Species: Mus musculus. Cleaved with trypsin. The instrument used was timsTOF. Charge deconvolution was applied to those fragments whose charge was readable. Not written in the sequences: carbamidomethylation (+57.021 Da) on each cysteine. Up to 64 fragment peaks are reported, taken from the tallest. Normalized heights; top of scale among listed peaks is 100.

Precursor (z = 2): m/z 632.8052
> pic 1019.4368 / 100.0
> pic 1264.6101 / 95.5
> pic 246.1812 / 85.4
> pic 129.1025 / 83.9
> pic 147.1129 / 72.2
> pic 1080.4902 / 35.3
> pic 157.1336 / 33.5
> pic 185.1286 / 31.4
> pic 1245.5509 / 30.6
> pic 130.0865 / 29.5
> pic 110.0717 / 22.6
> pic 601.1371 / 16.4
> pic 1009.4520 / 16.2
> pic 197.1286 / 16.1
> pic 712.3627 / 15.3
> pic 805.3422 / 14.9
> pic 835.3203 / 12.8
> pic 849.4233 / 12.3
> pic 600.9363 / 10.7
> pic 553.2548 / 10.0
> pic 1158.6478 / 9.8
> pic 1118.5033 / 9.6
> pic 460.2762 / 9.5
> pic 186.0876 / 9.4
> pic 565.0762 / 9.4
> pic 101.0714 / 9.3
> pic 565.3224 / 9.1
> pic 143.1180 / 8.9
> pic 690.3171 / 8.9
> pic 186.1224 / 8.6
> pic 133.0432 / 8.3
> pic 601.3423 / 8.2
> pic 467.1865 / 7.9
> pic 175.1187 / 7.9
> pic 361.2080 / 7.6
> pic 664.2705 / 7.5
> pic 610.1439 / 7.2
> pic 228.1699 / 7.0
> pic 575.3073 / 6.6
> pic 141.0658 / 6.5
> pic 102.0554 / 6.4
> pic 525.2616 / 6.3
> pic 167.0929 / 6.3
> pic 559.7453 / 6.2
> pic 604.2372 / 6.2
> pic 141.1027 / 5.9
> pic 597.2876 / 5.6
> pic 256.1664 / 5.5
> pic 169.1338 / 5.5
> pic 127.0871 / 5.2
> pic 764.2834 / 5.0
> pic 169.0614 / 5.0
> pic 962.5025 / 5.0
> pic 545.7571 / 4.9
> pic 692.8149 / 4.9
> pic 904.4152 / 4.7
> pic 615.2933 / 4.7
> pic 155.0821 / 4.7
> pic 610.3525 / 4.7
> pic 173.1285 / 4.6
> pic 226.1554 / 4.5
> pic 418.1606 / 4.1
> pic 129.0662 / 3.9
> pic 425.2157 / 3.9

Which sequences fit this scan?
  ALACHHDVDVK, 90%

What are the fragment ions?
b9 at 1019.4368, p at 1264.6101, y2 at 246.1812, y1-H2O at 129.1025, y1 at 147.1129, y9 at 1080.4902, a2 at 157.1336, b2 at 185.1286, y1-NH3 at 130.0865, immonium H at 110.0717, y8 at 1009.4520, y6 at 712.3627, b7 at 805.3422, y7 at 849.4233, b5 at 553.2548, b10 at 1118.5033, y4 at 460.2762, b6 at 690.3171, immonium C(cam) at 133.0432, HDVD internal at 467.1865, y3 at 361.2080, a3 at 228.1699, y5 at 575.3073, a5 at 525.2616, y10²⁺ at 597.2876, b3 at 256.1664, b8 at 904.4152, y7²⁺ at 425.2157

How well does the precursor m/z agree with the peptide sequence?
Theoretical m/z = 632.8088, thus error = -5.7 ppm.

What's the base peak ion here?
The ion observed at m/z 1019.4368 is b9. It represents the first 9 residues (ALACHHDVD), charge 1+.